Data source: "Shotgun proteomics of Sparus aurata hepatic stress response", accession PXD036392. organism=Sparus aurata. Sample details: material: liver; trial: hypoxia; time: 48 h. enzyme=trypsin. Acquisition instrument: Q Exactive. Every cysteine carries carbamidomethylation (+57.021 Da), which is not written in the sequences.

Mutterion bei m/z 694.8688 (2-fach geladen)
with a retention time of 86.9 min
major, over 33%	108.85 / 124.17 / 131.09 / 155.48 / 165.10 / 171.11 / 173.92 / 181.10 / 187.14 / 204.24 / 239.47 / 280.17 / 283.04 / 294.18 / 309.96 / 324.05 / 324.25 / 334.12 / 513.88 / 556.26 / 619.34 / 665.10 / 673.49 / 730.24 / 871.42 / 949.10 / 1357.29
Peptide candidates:
  ITPTIEDPEVFK (tentative, 60%)
Neutral mass: 1387.723 Da
Ions assigned: {"187.14": "a2", "294.18": "y2", "619.34": "y5"}